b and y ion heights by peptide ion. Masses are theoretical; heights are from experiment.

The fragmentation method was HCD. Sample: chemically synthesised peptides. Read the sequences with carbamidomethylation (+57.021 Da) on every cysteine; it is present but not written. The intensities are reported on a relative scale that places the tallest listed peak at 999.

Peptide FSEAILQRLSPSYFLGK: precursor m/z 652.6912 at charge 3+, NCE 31
147.113 229 y1
204.134 216 y2
235.108 444 b2
317.218 115 y3
364.150 123 b3
406.221 110 y7^2
435.187 162 b4
464.287 97 y4
473.261 125 b8^2
584.330 111 y10^2
648.359 151 y11^2
704.901 623 y12^2
714.382 116 y6
761.443 571 y13^2
796.962 779 y14^2
811.435 395 y7
861.483 999 y15^2
898.467 311 y8
904.999 788 y16^2
905.480 989 b16^2

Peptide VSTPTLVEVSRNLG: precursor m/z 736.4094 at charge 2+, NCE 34
187.108 195 b2
189.123 53 y2
459.267 56 y4
546.299 258 y5
592.835 132 y11^2
643.359 56 y12^2
645.368 438 y6
774.410 999 y7
873.479 762 y8
986.563 476 y9
1087.611 332 y10
1184.663 559 y11

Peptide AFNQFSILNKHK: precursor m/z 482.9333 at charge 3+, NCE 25
147.113 19 y1
219.113 115 b2
284.172 40 y2
320.200 7 y5^2
333.156 12 b3
376.742 3 y6^2
412.267 8 y3
420.259 25 y7^2
461.214 3 b4
493.793 75 y8^2
526.310 27 y4
557.822 85 y9^2
608.283 2 b5
614.844 999 y10^2
639.394 37 y5
688.378 186 y11^2
695.315 7 b6
752.478 16 y6
839.510 51 y7
986.578 60 y8

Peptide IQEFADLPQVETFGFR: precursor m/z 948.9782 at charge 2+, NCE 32
175.119 53 y1
242.150 209 b2
322.187 9 y2
371.193 147 b3
379.209 54 y3
518.261 20 b4
526.277 42 y4
540.777 19 y9^2
589.298 11 b5
627.325 89 y5
704.325 57 b6
756.367 98 y6
817.409 8 b7
855.436 50 y7
983.495 29 y8
1080.547 999 y9
1193.631 243 y10
1308.658 232 y11
1379.695 192 y12
1526.764 143 y13
1655.806 144 y14

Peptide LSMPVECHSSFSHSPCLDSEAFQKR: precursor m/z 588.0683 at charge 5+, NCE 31
175.119 424 y1
201.123 720 b2
303.214 130 y2
325.193 336 y5^2
431.272 248 y3
433.230 149 y7^2
450.887 117 y11^3
578.341 429 y4
627.301 110 y10^2
649.378 412 y5
675.827 999 y11^2
707.325 188 y18^3
719.343 421 y12^2
778.421 267 y6
803.683 150 y20^3
865.453 418 y7
869.057 621 y22^3
948.439 168 y16^2
1093.564 146 y9
1350.647 181 y11

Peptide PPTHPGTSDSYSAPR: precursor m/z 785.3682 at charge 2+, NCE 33
175.119 27 y1
195.113 30 b2
272.172 43 y2
296.160 84 b3
343.209 10 y3
430.241 9 y4
433.219 351 b4
530.272 11 b5
569.262 92 y11^2
593.304 14 y5
637.792 110 y12^2
680.336 257 y6
688.315 65 y13^2
736.842 292 y14^2
795.363 13 y7
882.395 32 y8
890.400 91 b9
983.443 23 y9
1040.464 111 y10
1137.517 999 y11
1140.496 9 b11
1227.528 12 b12
1274.576 56 y12
1375.624 57 y13
1472.676 11 y14

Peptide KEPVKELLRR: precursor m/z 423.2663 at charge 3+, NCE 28
175.119 30 y1
258.145 22 b2
279.198 27 y4^2
343.719 6 y5^2
407.767 20 y6^2
444.304 4 y3
454.266 5 b4
457.301 13 y7^2
505.827 999 y8^2
547.340 7 b9^2
557.388 5 y4
570.348 246 y9^2
686.431 2 y5
711.404 2 b6
814.526 4 y6

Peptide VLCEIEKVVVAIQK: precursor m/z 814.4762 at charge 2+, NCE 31
147.113 235 y1
213.160 246 b2
275.171 547 y2
373.190 310 b3
388.255 267 y3
436.731 23 b7^2
459.293 497 y4
486.265 61 b8^2
502.233 466 b4
535.799 143 b9^2
558.361 284 y5
563.863 47 y10^2
585.334 99 b10^2
615.317 195 b5
620.852 71 b11^2
628.385 81 y11^2
657.429 282 y6
677.394 16 b12^2
708.400 999 y12^2
744.360 214 b6
756.498 280 y7
764.942 378 y13^2
872.455 128 b7
884.593 340 y8
971.523 391 b8
1013.635 517 y9
1070.591 333 b9
1126.719 267 y10
1169.660 211 b10
1240.697 291 b11
1255.762 225 y11
1353.781 157 b12
1415.793 204 y12
1481.840 36 b13
1528.877 9 y13